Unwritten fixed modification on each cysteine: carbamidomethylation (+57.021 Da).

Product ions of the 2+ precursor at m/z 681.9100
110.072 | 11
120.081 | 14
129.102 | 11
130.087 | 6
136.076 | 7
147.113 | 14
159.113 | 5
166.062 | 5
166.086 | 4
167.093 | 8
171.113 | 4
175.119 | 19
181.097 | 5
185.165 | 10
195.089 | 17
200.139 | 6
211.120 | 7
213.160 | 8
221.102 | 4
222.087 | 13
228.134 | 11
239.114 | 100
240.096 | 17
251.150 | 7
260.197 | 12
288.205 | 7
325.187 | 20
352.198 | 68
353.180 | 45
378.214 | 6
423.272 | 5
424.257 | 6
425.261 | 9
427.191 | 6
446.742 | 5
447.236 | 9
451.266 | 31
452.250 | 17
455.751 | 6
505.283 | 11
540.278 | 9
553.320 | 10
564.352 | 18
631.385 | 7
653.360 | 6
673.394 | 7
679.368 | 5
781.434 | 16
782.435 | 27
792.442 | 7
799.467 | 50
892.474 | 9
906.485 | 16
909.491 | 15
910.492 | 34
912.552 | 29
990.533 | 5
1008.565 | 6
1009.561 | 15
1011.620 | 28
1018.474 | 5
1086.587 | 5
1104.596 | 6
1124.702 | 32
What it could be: {"THLVLPTNNILK": 0.99}
PTMs: none
Molecular formula: C62H107N17O17
Theoretical neutral mass: 1361.8031 Da
Precursor error: +1.7 ppm
Intensity explained: 57%
Cleavages seen: 8 of 11
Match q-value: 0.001
Protein: Enoyl-[acyl-carrier-protein] reductase, mitochondrial (PSYICH_LOCUS9753, A0A9P0CZT5)
Residues: 126-137
Residues whose order the peaks leave open: P6-N9
Peak annotations:
- 110.07: imm(H)
- 129.10: y1-18
- 130.09: y1-17
- 147.11: y1
- 185.17: int. LV-28
- 200.14: int. NI-28
- 211.12: a2
- 213.16: int. LV
- 221.10: b2-18
- 228.13: int. NI
- 239.11: b2
- 251.15: int. HL
- 260.20: y2
- 352.20: b3
- 423.27: a4
- 427.19: int. PTNN
- 451.27: b4
- 540.28: int. PTNNI
- 564.35: b5
- 631.39: y11^2
- 653.36: int. PTNNIL
- 673.39: precursor-17^2
- 782.44: y7-17
- 799.47: y7
- 912.55: y8
- 990.53: b9
- 1011.62: y9
- 1086.59: b10-17
- 1124.70: y10

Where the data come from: The specimen is from Psylliodes chrysocephalus. Conditions of this sample: material: whole body, adult females (pool of 4). For digestion, trypsin was used. The measurements used Q Exactive as the mass spectrometer and HCD for fragmentation.